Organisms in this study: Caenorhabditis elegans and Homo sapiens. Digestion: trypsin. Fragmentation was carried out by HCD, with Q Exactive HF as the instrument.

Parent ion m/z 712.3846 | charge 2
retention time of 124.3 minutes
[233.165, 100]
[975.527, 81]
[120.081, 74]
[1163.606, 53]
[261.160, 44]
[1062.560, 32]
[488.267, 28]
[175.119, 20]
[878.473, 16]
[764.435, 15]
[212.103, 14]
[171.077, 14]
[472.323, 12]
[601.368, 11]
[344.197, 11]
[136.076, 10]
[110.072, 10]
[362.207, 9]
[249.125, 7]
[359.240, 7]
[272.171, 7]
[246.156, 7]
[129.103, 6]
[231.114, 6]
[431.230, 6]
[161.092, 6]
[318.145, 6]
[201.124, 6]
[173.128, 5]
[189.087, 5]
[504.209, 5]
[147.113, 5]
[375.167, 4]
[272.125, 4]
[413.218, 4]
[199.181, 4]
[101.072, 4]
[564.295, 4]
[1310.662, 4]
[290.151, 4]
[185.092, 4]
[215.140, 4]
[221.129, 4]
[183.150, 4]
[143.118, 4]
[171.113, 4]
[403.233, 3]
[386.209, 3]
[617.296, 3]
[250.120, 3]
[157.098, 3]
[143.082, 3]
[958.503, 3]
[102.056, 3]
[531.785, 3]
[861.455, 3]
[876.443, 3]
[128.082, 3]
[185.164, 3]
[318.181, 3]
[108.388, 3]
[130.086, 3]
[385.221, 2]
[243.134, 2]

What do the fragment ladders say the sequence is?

For precursor m/z 712.3846 and charge 2+: neutral mass 1422.755 Da.

y ladder as read from the C-terminus, with water plus a proton (19.018) as the base:
y1 175.119: +156.101 = R
y2 246.156: +71.037 = A
y3 359.240: +113.084 = L/I
y4 472.323: +113.083 = L/I
y5 601.368: +129.045 = E
y6 764.435: +163.067 = Y
y7 878.473: +114.038 = N
y8 975.527: +97.054 = P
y9 1062.560: +87.033 = S
y10 1163.606: +101.046 = T
y11 1310.662: +147.056 = F
From the last y ion to the whole peptide (MH+): 113.10 = L/I

b-ion ladder, read starting at the N-terminus, from a single proton (1.007):
b2 261.160: +260.153 = a gap that fits F + L/I (order open)
b3 362.207: +101.047 = T

The match is LFTSPNYELLAR (calculated mass 1422.751 Da). Telling L from I takes more than these masses.

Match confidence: confident
Peaks accounted for: 175.119 is y1+, 246.156 is y2+, 359.240 is y3+, 472.323 is y4+, 601.368 is y5+, 764.435 is y6+, 878.473 is y7+, 975.527 is y8+, 488.267 is y8++, 1062.560 is y9+, 531.785 is y9++, 1163.606 is y10+, 1310.662 is y11+, 261.160 is b2+, 362.207 is b3+, 861.455 is y7-NH3+, 958.503 is y8-NH3+, 344.197 is b3-H2O+, 431.230 is b4-H2O+, 233.165 is a2+, 157.098 is int(SP-CO), 161.092 is int(TS-CO), 171.077 is int(TS-H2O), 185.092 is int(SP), 189.087 is int(TS), 212.103 is int(PN), 215.140 is int(EL-CO), 221.129 is int(FT-CO), 231.114 is int(FT-H2O), 243.134 is int(EL), 249.125 is int(FT), 375.167 is int(PNY), 504.209 is int(PNYE), 617.296 is int(PNYEL), 102.056 is E immonium, 120.081 is F immonium, 136.076 is Y immonium